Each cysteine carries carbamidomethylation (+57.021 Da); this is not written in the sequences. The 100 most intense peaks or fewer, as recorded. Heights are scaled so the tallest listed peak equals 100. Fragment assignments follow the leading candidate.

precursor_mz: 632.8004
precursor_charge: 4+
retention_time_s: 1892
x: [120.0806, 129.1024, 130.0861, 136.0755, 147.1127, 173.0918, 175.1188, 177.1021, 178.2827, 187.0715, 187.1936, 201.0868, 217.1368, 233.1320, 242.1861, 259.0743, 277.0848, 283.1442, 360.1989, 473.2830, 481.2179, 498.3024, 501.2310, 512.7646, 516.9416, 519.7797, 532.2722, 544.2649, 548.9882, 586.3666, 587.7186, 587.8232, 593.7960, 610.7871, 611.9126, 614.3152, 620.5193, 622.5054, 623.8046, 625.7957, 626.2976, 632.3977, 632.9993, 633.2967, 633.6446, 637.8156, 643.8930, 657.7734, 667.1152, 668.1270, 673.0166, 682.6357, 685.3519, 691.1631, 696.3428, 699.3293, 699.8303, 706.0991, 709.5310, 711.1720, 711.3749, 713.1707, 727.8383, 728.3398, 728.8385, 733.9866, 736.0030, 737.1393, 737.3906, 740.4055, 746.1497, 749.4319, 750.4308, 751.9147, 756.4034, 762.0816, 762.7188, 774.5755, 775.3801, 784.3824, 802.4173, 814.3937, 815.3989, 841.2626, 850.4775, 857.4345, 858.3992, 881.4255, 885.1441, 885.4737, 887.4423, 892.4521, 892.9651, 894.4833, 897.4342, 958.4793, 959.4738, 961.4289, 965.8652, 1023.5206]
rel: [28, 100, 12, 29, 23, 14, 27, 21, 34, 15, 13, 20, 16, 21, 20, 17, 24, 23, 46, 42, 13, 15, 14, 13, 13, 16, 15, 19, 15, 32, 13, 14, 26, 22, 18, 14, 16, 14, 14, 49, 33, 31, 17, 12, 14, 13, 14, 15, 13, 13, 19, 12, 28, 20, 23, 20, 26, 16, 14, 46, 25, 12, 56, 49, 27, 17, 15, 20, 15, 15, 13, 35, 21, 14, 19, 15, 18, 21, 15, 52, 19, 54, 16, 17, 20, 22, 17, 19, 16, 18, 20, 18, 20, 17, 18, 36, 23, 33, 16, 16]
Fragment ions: 147.1127: y1 +K; 498.3024: y4 +HTI; 740.4055: y6 +QN; 887.4423: y7 +M[+15.9949]; 958.4793: y8 +A; 544.2649: y9++ +E; 625.7957: y10++ +Y; 699.3293: y11++ +F; 727.8383: y12++ +G; 784.3824: y13++ +L; 242.1861: b2 +IK; 614.3152: b6; 685.3519: b7 +A; 814.3937: b8 +E; 961.4289: b9 +M[+15.9949]; 481.2179: b9++; 129.1024: y1-H2O; 130.0861: y1-NH3; 894.4833: y8-CH4SO; 1023.5206: y9-CH4SO; 593.7960: y10-CH4SO++; 775.3801: y13-H2O++; 897.4342: b9-CH4SO; 120.0806: Imm-F; 136.0755: Imm-Y; 626.2976: y10++ iso1; 699.8303: y11++ iso1; 728.3398: y12++ iso1; 728.8385: y12++ iso2; 815.3989: b8 iso1
Proposed peptides:
1. IKGEGEAEM[+15.9949]LGFYEAM[+15.9949]QNHTIK 0.99
Modifications: oxidation on M9 and oxidation on M16 | Calculated monoisotopic mass: 2527.1723 Da | Stretches of unproven order: I1-K2, G3-E6, Q17-N18, H19-I21

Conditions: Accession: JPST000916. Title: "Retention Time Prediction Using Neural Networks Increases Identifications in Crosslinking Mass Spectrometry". Origin (species): Escherichia coli. Sample details: material: Fanconi anaemia monoubiquitin ligase complex; extract: SCX fractionation; fraction: SCX 25 to 28. Digestion enzyme: trypsin. Measured on Q Exactive.